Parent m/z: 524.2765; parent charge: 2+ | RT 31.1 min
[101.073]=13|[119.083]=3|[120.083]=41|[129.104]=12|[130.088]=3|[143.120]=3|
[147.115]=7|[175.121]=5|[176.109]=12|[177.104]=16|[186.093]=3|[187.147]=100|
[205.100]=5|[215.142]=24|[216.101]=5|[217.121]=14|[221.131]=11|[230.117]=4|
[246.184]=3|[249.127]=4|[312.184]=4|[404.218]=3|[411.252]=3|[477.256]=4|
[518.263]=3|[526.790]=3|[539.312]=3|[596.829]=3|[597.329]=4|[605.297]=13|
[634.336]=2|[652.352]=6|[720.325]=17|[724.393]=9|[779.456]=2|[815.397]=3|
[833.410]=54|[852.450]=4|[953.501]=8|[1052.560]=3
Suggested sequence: TILDSNGAEK
Certainty: almost certain, 99%
Modifications: none; Elemental formula: C43H74N12O18; Calculated monoisotopic mass: 1046.5244 Da; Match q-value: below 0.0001; Observed mass: 1046.538 Da
Fragment matches:
147.115 y1
404.218 y4
518.263 y5
605.297 y6
720.325 y7
833.410 y8
215.142 b2
129.104 y1-18
130.088 y1-17
815.397 y8-18
187.147 a2

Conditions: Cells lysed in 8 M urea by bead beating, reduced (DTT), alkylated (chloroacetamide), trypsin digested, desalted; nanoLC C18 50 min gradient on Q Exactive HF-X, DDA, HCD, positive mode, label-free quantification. Conditions of this sample: material: bacterial cells; medium: meat simulation medium; time: exponential growth phase. Proteins were proteolysed with trypsin. Which instrument and fragmentation? Q Exactive HF-X and HCD.